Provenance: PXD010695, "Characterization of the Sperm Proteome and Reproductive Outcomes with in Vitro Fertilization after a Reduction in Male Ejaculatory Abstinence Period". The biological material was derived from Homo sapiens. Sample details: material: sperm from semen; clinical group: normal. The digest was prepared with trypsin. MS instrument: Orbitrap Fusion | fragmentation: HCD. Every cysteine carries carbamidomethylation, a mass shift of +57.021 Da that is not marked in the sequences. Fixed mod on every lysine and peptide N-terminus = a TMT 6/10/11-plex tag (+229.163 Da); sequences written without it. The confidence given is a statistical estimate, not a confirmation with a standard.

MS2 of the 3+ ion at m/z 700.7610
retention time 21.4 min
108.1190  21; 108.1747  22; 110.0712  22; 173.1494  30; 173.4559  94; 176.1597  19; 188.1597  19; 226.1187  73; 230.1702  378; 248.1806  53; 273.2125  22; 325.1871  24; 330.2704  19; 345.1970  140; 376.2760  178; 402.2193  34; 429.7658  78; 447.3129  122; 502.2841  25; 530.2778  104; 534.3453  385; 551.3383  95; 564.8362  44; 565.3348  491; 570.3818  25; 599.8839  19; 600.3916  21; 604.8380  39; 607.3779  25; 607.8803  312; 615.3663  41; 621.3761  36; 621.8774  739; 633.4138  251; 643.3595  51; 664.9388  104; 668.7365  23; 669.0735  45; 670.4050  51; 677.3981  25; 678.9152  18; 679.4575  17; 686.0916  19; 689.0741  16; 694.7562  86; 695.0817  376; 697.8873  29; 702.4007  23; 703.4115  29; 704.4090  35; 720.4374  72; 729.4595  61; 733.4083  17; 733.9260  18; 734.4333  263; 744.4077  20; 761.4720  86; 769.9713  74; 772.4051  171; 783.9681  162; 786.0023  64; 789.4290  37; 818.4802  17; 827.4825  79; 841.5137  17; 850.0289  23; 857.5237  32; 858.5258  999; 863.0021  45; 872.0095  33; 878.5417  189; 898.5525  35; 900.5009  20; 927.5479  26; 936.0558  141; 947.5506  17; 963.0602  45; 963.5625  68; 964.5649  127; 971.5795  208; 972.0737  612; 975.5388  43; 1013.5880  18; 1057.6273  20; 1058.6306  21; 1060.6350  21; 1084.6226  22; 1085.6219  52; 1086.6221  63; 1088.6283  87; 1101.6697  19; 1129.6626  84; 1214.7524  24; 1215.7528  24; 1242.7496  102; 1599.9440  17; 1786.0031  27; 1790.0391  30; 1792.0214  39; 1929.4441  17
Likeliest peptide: DGQLEKLPQVSAK
Certainty: 99%
Other possibilities: none
Modified residues: only the fixed ones
Chemical formula: C85[13C]12H165N20[15N]3O27
Error: +2.5 ppm
Explained intensity: 65%
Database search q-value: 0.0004
Taxon: Homo sapiens
Observed mass: 2099.261 Da
Peak identities:
mz,ion
858.5258,y6
621.8774,b7²⁺
565.3348,b6²⁺
534.3453,y3
230.1702,cleaved tag
695.0817,precursor-NH3³⁺
734.4333,b9²⁺
633.4138,y4
878.5417,y12²⁺
376.2760,y1
772.4051,b5
783.9681,b10²⁺
345.1970,b1
447.3129,y2
530.2778,b3
664.9388,y8²⁺
1242.7496,b7
761.4720,y5
694.7562,precursor-H2O³⁺
1129.6626,b6
827.4825,b11²⁺
429.7658,y6²⁺
226.1187,internal PQ
786.0023,y10²⁺
729.4595,y9²⁺
643.3595,b4
670.4050,b8²⁺
863.0021,b12²⁺
615.3663,a4
402.2193,b2
502.2841,a3
1215.7528,a7 iso1
1214.7524,a7
325.1871,internal PQV
850.0289,y11²⁺
600.3916,internal LEK
744.4077,a5
1101.6697,a6
818.4802,b11-H2O²⁺